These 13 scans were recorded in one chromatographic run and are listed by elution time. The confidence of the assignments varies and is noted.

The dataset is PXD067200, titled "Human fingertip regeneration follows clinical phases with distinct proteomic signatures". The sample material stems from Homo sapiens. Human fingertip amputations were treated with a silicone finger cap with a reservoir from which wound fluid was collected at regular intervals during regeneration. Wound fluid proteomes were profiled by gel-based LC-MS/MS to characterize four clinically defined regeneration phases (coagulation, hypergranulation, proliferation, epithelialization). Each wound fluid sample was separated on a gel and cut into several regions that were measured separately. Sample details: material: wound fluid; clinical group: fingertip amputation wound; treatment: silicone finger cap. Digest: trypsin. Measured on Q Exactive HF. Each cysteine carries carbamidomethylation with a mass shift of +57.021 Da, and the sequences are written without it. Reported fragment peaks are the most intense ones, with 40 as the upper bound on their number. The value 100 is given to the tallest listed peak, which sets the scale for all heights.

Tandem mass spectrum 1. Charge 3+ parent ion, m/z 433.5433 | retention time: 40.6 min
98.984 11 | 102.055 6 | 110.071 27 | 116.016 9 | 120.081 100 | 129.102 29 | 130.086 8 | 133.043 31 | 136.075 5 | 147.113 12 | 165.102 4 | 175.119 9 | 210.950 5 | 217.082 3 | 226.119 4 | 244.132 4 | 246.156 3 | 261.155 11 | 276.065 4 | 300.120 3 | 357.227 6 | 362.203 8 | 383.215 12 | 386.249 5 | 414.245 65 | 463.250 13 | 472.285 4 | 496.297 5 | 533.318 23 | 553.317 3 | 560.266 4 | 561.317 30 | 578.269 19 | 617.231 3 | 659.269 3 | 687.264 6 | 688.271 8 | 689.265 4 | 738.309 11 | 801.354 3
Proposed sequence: RSLGFCDTTNK
Confidence: 99%
Calculated mass: 1297.6085 Da
Precursor mass error: -0.3 ppm
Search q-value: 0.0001
Protein: Complement C1q subcomponent subunit A (C1QA, P02745)
Location: 185-195
Interpreted peaks:
| m/z | ion |
|---|---|
| 120.081 | immonium F |
| 129.102 | y1-H2O |
| 130.086 | y1-NH3 |
| 133.043 | immonium C(cam) |
| 147.113 | y1 |
| 217.082 | int. DT |
| 244.132 | y2-NH3 |
| 261.155 | y2 |
| 276.065 | int. CD |
| 357.227 | b3 |
| 362.203 | y3 |
| 386.249 | a4 |
| 414.245 | b4 |
| 463.250 | y4 |
| 533.318 | a5 |
| 560.266 | y5-H2O |
| 561.317 | b5 |
| 738.309 | y6 |

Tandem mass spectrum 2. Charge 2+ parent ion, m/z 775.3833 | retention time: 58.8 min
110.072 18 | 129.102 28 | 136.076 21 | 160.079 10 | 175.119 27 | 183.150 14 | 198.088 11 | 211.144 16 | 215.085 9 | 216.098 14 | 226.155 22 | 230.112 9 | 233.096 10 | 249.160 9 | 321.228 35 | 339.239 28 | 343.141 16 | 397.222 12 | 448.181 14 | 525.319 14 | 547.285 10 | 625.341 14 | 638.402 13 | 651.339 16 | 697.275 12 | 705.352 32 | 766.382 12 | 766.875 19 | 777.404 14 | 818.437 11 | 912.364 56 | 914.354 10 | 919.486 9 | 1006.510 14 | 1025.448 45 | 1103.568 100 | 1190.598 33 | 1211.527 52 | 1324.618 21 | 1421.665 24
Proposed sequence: KPIWLSQMSCSGR
Confidence: 99%
Calculated mass: 1548.7541 Da
Precursor mass error: -1.3 ppm
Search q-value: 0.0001
Protein: CD5 antigen-like (CD5L, O43866)
Location: 199-211
Interpreted peaks:
| m/z | ion |
|---|---|
| 175.119 | y1 |
| 183.150 | int. PI-CO |
| 198.088 | int. SQ-H2O |
| 211.144 | int. PI |
| 216.098 | int. SQ |
| 226.155 | b2 |
| 321.228 | b3-H2O |
| 339.239 | b3 |
| 397.222 | int. PIW |
| 525.319 | b4 |
| 638.402 | b5 |
| 697.275 | y6 |
| 766.382 | precursor-H2O++ |
| 766.875 | precursor-NH3++ |
| 912.364 | y8 |
| 1025.448 | y9 |
| 1211.527 | y10 |
| 1324.618 | y11 |
| 1421.665 | y12 |

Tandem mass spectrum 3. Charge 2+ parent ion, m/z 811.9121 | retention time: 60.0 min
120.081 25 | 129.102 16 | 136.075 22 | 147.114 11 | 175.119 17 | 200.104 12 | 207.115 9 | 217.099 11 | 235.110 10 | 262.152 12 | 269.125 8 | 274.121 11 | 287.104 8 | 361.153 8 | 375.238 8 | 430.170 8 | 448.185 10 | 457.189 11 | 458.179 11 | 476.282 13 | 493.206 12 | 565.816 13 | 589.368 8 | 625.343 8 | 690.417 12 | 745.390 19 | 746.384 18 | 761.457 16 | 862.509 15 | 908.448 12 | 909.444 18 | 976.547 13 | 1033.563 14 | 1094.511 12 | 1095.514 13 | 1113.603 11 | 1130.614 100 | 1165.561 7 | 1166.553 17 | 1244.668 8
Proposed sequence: FSGSNPGNTATLTISR
Confidence: 99%
Calculated mass: 1621.8060 Da
Precursor mass error: +2.2 ppm
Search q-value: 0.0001
Protein: Immunoglobulin lambda variable 3-12 (IGLV3-12, A0A075B6K2)
Location: 80-95
Interpreted peaks:
| m/z | ion |
|---|---|
| 120.081 | immonium F |
| 175.119 | y1 |
| 207.115 | a2 |
| 217.099 | b2-H2O |
| 235.110 | b2 |
| 262.152 | y2 |
| 269.125 | int. NPG |
| 274.121 | b3-H2O |
| 361.153 | b4-H2O |
| 375.238 | y3 |
| 476.282 | y4 |
| 493.206 | b5 |
| 565.816 | y11++ |
| 589.368 | y5 |
| 690.417 | y6 |
| 761.457 | y7 |
| 862.509 | y8 |
| 976.547 | y9 |
| 1033.563 | y10 |
| 1113.603 | y11-NH3 |
| 1130.614 | y11 |
| 1244.668 | y12 |

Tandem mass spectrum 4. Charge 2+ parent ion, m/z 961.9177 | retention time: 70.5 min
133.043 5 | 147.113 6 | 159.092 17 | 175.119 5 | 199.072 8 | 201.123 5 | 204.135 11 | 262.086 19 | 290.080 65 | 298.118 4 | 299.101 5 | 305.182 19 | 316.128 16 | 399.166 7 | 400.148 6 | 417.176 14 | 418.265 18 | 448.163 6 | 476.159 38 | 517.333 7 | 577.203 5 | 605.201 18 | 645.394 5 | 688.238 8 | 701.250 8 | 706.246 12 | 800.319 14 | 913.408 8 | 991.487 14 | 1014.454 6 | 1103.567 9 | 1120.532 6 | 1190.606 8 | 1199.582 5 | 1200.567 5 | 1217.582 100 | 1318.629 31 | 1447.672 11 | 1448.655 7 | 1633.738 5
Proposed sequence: CEWETPEGCEQVLTGK
Confidence: 99%
Calculated mass: 1921.8186 Da
Precursor mass error: +1.2 ppm
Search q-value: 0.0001
Protein: C4b-binding protein alpha chain (C4BPA, P04003)
Location: 538-553
Interpreted peaks:
| m/z | ion |
|---|---|
| 133.043 | a1 |
| 147.113 | y1 |
| 159.092 | immonium W |
| 204.135 | y2 |
| 262.086 | a2 |
| 290.080 | b2 |
| 298.118 | int. EW-H2O |
| 305.182 | y3 |
| 316.128 | int. EW |
| 399.166 | int. WET-H2O |
| 417.176 | int. WET |
| 418.265 | y4 |
| 448.163 | a3 |
| 476.159 | b3 |
| 517.333 | y5 |
| 577.203 | a4 |
| 605.201 | b4 |
| 645.394 | y6 |
| 688.238 | b5-H2O |
| 701.250 | int. PEGCEQ |
| 706.246 | b5 |
| 991.487 | y9 |
| 1120.532 | y10 |
| 1199.582 | y11-H2O |
| 1217.582 | y11 |
| 1318.629 | y12 |
| 1447.672 | y13 |
| 1633.738 | y14 |

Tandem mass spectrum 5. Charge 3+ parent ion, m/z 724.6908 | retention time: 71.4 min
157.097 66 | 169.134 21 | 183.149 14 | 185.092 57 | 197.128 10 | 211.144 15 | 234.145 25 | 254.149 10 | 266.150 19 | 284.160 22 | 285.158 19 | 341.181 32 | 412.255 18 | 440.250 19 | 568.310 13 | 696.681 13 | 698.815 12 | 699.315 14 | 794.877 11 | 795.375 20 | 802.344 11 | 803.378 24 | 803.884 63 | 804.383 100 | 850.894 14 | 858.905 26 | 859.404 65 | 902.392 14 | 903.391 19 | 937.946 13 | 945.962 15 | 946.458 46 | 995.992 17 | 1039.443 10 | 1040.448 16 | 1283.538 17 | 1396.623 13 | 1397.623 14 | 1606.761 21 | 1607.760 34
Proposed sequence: SPVGVQPILNEHTFCAGMSK
Confidence: 90%
Calculated mass: 2171.0503 Da
Precursor mass error: +0.1 ppm
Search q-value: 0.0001
Protein: Haptoglobin (HP, P00738)
Location: 326-345
Interpreted peaks:
| m/z | ion |
|---|---|
| 157.097 | a2 |
| 185.092 | b2 |
| 234.145 | y2 |
| 254.149 | int. PVG |
| 266.150 | b3-H2O |
| 284.160 | b3 |
| 285.158 | int. GVQ |
| 341.181 | b4 |
| 412.255 | a5 |
| 440.250 | b5 |
| 568.310 | b6 |

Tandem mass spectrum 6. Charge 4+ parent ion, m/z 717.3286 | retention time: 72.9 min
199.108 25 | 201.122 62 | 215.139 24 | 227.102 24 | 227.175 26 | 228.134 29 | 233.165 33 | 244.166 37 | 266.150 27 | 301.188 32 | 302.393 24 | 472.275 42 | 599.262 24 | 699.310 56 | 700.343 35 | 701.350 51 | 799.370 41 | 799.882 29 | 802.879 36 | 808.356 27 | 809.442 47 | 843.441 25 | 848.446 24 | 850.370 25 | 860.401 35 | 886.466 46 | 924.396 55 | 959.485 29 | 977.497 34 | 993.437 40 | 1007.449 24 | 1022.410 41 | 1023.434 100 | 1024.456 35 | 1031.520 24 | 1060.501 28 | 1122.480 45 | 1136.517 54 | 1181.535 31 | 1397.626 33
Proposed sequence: ADVQAHGEGQEFSITCLVDEEEM(ox)KK
Confidence: 90%
Calculated mass: 2865.2797 Da
Precursor mass error: +2.0 ppm
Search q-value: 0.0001
Protein: Inter-alpha-trypsin inhibitor heavy chain H1 (ITIH1, P19827)
Location: 525-549
Interpreted peaks:
| m/z | ion |
|---|---|
| 699.310 | y11++ |
| 799.370 | y13++ |
| 808.356 | b8 |
| 860.401 | y7-CH4SO |
| 924.396 | y7 |
| 993.437 | b10 |
| 1122.480 | b11 |
| 1397.626 | y11 |

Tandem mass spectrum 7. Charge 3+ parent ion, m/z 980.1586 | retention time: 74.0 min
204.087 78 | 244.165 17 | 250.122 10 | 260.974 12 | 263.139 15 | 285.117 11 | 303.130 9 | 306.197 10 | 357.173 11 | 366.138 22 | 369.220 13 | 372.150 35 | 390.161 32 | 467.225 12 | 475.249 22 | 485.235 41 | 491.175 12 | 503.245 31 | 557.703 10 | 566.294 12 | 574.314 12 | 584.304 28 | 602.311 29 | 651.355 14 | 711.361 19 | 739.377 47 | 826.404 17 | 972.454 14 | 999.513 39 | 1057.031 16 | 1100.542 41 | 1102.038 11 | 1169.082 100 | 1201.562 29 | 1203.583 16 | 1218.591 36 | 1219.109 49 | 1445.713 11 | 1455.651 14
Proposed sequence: SSQSLVHSDGNTYLSWLQQRPGQPPR
Confidence: 90%
Calculated mass: 2937.4482 Da
Precursor mass error: +2.0 ppm
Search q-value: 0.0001
Interpreted peaks:
| m/z | ion |
|---|---|
| 285.117 | b3-H2O |
| 303.130 | b3 |
| 369.220 | y3 |
| 372.150 | b4-H2O |
| 390.161 | b4 |
| 475.249 | a5 |
| 485.235 | b5-H2O |
| 503.245 | b5 |
| 574.314 | a6 |
| 584.304 | b6-H2O |
| 602.311 | b6 |
| 651.355 | y6 |
| 739.377 | b7 |
| 826.404 | b8 |
| 999.513 | y17++ |
| 1057.031 | y18++ |
| 1100.542 | y19++ |
| 1169.082 | y20++ |
| 1218.591 | y21++ |

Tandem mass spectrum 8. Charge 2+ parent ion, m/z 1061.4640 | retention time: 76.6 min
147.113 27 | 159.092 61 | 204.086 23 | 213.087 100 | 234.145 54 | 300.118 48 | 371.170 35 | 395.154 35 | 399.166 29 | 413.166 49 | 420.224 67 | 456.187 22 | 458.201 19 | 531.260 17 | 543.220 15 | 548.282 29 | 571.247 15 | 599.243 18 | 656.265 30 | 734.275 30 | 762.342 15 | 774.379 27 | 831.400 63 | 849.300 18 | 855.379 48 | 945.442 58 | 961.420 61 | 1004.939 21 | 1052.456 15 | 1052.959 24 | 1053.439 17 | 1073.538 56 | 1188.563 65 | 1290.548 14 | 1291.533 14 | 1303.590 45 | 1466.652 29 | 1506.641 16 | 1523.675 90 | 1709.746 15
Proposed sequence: (ac)-ASPDWGYDDKNGPEQWSK
Confidence: 99%
Calculated mass: 2120.9076 Da
Precursor mass error: +2.8 ppm
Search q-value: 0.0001
Protein: Carbonic anhydrase 1 (CA1, P00915)
Location: 2-19
Interpreted peaks:
| m/z | ion |
|---|---|
| 147.113 | y1 |
| 159.092 | immonium W |
| 213.087 | int. PD |
| 234.145 | y2 |
| 300.118 | int. SPD |
| 395.154 | b4-H2O |
| 399.166 | int. PDW |
| 413.166 | b4 |
| 420.224 | y3 |
| 456.187 | int. PDWG |
| 531.260 | y4-NH3 |
| 548.282 | y4 |
| 571.247 | a5 |
| 599.243 | b5 |
| 656.265 | b6 |
| 734.275 | int. PDWGYD |
| 762.342 | y13++ |
| 774.379 | y6 |
| 831.400 | y7 |
| 855.379 | y14++ |
| 945.442 | y8 |
| 961.420 | y16++ |
| 1004.939 | y17++ |
| 1052.456 | precursor-H2O++ |
| 1052.959 | precursor-H2O++ isotope |
| 1073.538 | y9 |
| 1188.563 | y10 |
| 1303.590 | y11 |
| 1466.652 | y12 |
| 1506.641 | y13-NH3 |
| 1523.675 | y13 |
| 1709.746 | y14 |

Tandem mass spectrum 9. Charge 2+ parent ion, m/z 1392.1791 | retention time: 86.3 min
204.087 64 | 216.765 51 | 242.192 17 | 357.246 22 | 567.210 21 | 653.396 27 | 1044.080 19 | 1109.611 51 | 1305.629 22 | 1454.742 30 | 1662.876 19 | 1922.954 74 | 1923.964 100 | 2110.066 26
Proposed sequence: LNFNGEGEPEELMVDNWRPAQPLK
Confidence: 60%
Also possible: something unlisted (prob. 40%)
Interpreted peaks:
| m/z | ion |
|---|---|
| 357.246 | y3 |
| 653.396 | y6 |
| 1109.611 | y9 |
| 1454.742 | y12 |
| 1922.954 | y16 |
| 1923.964 | y16 isotope |

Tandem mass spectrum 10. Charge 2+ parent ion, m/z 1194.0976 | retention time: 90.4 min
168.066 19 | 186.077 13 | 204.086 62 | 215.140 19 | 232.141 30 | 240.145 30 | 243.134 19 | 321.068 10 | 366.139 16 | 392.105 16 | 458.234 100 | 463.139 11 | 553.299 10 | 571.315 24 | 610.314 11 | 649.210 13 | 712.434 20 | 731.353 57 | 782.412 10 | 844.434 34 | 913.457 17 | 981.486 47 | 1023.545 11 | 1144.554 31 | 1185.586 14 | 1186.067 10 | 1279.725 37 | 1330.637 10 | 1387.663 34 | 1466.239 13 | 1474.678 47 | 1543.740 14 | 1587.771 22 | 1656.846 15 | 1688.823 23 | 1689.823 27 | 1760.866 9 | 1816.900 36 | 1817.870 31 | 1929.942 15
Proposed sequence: ELLSQGATLSGWYHLCLPEGR
Confidence: 99%
Calculated mass: 2386.1740 Da
Precursor mass error: +2.8 ppm
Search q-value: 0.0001
Protein: Ficolin-3 (FCN3, O75636)
Location: 95-115
Interpreted peaks:
| m/z | ion |
|---|---|
| 215.140 | a2 |
| 232.141 | y2 |
| 243.134 | b2 |
| 458.234 | y4 |
| 553.299 | b5-H2O |
| 571.315 | b5 |
| 610.314 | b6-H2O |
| 731.353 | y6 |
| 782.412 | b8-H2O |
| 844.434 | y7 |
| 981.486 | y8 |
| 1144.554 | y9 |
| 1185.586 | precursor-NH3++ |
| 1330.637 | y10 |
| 1387.663 | y11 |
| 1474.678 | y12 |
| 1543.740 | b14 |
| 1587.771 | y13 |
| 1656.846 | b15 |
| 1688.823 | y14 |
| 1689.823 | y14 isotope |
| 1816.900 | b16 |
| 1929.942 | b17 |

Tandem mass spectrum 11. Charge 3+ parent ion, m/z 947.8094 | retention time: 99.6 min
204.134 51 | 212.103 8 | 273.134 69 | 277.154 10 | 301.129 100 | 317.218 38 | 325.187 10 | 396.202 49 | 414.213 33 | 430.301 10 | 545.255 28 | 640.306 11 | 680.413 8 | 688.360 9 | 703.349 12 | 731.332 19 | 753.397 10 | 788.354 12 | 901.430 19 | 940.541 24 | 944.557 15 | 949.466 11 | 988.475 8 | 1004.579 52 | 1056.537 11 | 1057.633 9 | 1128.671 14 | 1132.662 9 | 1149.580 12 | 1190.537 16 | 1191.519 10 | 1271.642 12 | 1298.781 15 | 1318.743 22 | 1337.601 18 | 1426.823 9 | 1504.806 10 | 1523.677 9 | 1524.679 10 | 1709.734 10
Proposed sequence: HYLMWGLSSDFWGEKPNLSYIIGK
Confidence: 99%
Calculated mass: 2840.3996 Da
Precursor mass error: +2.4 ppm
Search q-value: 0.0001
Protein: Complement C3 (C3, P01024)
Location: 1601-1624
Interpreted peaks:
| m/z | ion |
|---|---|
| 204.134 | y2 |
| 212.103 | int. PN |
| 273.134 | b4++ |
| 277.154 | int. YL |
| 301.129 | b2 |
| 317.218 | y3 |
| 325.187 | int. PNL |
| 396.202 | b3-H2O |
| 414.213 | b3 |
| 430.301 | y4 |
| 545.255 | b4 |
| 731.332 | b5 |
| 788.354 | b6 |
| 901.430 | b7 |
| 988.475 | b8 |
| 1004.579 | y9 |
| 1132.662 | y10 |
| 1190.537 | b10 |
| 1318.743 | y12 |
| 1337.601 | b11 |
| 1504.806 | y13 |
| 1523.677 | b12 |
| 1524.679 | b12 isotope |
| 1709.734 | b14 |

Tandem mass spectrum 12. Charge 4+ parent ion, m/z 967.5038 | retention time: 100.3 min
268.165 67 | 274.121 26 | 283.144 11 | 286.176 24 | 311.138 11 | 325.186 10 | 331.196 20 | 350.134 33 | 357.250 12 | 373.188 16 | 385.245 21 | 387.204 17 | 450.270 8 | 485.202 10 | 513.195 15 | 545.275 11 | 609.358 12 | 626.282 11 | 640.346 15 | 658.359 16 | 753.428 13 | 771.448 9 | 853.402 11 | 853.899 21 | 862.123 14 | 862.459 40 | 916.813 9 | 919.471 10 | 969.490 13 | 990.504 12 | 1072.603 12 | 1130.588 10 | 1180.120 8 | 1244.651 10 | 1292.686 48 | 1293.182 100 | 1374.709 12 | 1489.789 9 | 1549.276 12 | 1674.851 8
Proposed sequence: ATLVCLISDFYPGAVTVAWKADSSPVKAGVETTTPSK
Confidence: 90%
Calculated mass: 3865.9812 Da
Precursor mass error: +1.3 ppm
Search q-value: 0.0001
Interpreted peaks:
| m/z | ion |
|---|---|
| 268.165 | b3-H2O |
| 274.121 | int. CL |
| 283.144 | int. FY-CO |
| 286.176 | b3 |
| 311.138 | int. FY |
| 325.186 | int. PGAV |
| 331.196 | y3 |
| 350.134 | int. SDF |
| 357.250 | a4 |
| 373.188 | y7-H2O++ |
| 385.245 | b4 |
| 387.204 | int. CLI |
| 513.195 | int. SDFY |
| 545.275 | b5 |
| 640.346 | b6-H2O |
| 658.359 | b6 |
| 753.428 | b7-H2O |
| 771.448 | b7 |
| 862.123 | y26+++ |
| 862.459 | y8 |
| 919.471 | y9 |
| 990.504 | y10 |
| 1130.588 | y22++ |
| 1180.120 | y23++ |
| 1292.686 | y26++ |
| 1293.182 | y26++ isotope |
| 1674.851 | y17 |

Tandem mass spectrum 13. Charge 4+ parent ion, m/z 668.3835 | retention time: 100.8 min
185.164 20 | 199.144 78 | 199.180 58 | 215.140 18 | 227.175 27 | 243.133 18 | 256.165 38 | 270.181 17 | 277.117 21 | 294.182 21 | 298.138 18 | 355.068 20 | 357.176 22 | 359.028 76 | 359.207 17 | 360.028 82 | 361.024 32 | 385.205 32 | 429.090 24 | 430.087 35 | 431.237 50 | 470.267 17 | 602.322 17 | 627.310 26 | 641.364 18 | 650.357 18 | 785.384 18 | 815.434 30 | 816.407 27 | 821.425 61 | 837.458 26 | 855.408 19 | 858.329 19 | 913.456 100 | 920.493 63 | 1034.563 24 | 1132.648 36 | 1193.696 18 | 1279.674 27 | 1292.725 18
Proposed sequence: VVGLIQDLKPNTIM(ox)VLVNYIHFK
Confidence: 90%
Calculated mass: 2669.4979 Da
Precursor mass error: +2.6 ppm
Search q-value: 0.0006
Protein: Thyroxine-binding globulin (SERPINA7, P05543)
Location: 185-207
Interpreted peaks:
| m/z | ion |
|---|---|
| 199.144 | b2 |
| 256.165 | b3 |
| 270.181 | int. VGL |
| 294.182 | y2 |
| 357.176 | int. IQD |
| 431.237 | y3 |
| 821.425 | y6 |
| 920.493 | y7 |
| 1132.648 | y9 |
| 1279.674 | y10 |